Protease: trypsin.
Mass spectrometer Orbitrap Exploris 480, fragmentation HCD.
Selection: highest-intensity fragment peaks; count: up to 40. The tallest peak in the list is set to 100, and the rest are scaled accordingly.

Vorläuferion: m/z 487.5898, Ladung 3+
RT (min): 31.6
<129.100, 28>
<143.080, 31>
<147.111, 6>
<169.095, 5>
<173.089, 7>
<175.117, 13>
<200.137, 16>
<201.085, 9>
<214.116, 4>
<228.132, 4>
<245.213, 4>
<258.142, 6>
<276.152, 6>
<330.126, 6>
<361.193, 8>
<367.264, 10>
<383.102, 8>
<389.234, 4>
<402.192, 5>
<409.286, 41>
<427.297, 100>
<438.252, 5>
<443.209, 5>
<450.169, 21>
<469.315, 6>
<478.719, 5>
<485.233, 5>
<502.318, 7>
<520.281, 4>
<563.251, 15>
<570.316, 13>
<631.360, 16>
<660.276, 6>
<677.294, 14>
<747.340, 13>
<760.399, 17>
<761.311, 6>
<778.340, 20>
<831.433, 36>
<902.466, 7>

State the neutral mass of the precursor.
Multiplying (m/z − 1.00728) by 3 gives a neutral mass of 1459.748 Da.

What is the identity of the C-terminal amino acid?
That is arginine (R).

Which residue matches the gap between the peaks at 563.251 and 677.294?
Subtraction gives 114.043, which matches the residue mass of asparagine (N) (114.043).

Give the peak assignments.
175.117 is y1; 450.169 is y3; 563.251 is y4; 677.294 is y5; 778.340 is y6; 570.316 is b5; 761.311 is y6-NH3

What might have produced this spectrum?
IKEQAITNLC(cam)DR
Chance of being right: 99%
Apparently also in the isolation window: AAAEELLEK [z=2] - 143.080 is b2; 147.111 is y1; 214.116 is b3; 276.152 is y2; 389.234 is y3; 502.318 is y4; 631.360 is y5; 760.399 is y6; 831.433 is y7; 902.466 is y8